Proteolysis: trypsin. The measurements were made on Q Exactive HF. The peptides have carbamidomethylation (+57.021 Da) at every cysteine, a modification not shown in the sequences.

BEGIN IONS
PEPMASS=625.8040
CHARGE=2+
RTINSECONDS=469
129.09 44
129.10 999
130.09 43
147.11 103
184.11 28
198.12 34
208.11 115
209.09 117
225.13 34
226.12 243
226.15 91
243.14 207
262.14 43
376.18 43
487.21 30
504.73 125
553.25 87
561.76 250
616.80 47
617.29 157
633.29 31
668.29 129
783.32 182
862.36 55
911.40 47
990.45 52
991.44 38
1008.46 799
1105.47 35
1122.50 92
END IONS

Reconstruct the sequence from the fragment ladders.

The neutral mass of the precursor (m/z 625.8040, 2+) is 1249.593 Da.

y ladder, read from the C-terminal end, beginning with water plus a proton (19.018):
y1 147.11: +128.09 = K
y2 262.14: +115.03 = D
y3 376.18: +114.04 = N
y5 668.29: +292.11 = a gap that may be E + Y (this step gives no order)
y6 783.32: +115.03 = D
y7 911.40: +128.08 = K
y8 1008.46: +97.06 = P
y9 1122.50: +114.04 = N
Last y -> MH+ (whole peptide): 128.10 = K

Partial sequence: KNPKD[292.11 Da]NDK.

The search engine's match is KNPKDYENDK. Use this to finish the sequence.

Gap 292.11 -> YE (292.106)
The whole peptide comes to 1249.594 Da, against 1249.593 measured.

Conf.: confident
Fragment annotation:
| m/z | ion |
|---|---|
| 147.11 | y1 |
| 262.14 | y2 |
| 376.18 | y3 |
| 668.29 | y5 |
| 783.32 | y6 |
| 911.40 | y7 |
| 1008.46 | y8 |
| 504.73 | y8++ |
| 1122.50 | y9 |
| 561.76 | y9++ |
| 243.14 | b2 |
| 129.10 | y1-H2O |
| 130.09 | y1-NH3 |
| 487.21 | y4-H2O |
| 990.45 | y8-H2O |
| 991.44 | y8-NH3 |
| 1105.47 | y9-NH3 |
| 553.25 | y9-NH3++ |
| 225.13 | b2-H2O |
| 226.12 | b2-NH3 |
| 616.80 | parent-H2O++ |
| 617.29 | parent-NH3++ |
| 226.15 | internal-PK |
| 633.29 | internal-PKDYE |